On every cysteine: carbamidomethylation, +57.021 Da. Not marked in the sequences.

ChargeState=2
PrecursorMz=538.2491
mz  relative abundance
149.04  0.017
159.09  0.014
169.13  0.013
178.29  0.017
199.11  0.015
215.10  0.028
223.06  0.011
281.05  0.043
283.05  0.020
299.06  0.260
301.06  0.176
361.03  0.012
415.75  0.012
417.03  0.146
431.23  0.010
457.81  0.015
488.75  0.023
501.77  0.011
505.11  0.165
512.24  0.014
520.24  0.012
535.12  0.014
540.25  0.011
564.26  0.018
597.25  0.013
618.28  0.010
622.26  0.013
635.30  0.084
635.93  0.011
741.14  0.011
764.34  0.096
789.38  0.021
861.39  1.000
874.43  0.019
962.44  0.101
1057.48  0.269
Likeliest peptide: [Acetyl]-ATPEASGSGEK 0.99
Precursor mass error: +0.7 ppm | Backbone bonds with an ion: 5 of 10 | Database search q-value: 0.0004 | Source protein: Cytochrome b5 type B (Cyb5b, Q9CQX2) | Position in protein: 2-12 | Neutral mass: 1074.484 Da
Marked peaks: 861.39 = y9+; 962.44 = y10+; 764.34 = y8+; 635.30 = y7+; 215.10 = b2+; 564.26 = y6+; 199.11 = TP internal; 512.24 = b5+

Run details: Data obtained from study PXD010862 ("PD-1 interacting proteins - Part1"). The sample was sourced from Mus musculus. Short-term expanded CD4+ T cells were lysed in n-dodecyl-β-maltoside buffer. Affinity purification was on Strep-Tactin beads with D-biotin elution, then tryptic digestion. Analysis was on an Orbitrap Fusion Lumos using DDA HCD for the spectral library and SWATH-MS for quantification. Conditions of this sample: material: CD4+ effector T cells; extract: Strep-Tactin affinity purification of PD-1 complexes. Enzyme: trypsin. What were the spectra measured on? Orbitrap Fusion Lumos. Multiply charged fragments may be listed at their singly charged m/z, since the data were charge-deconvoluted.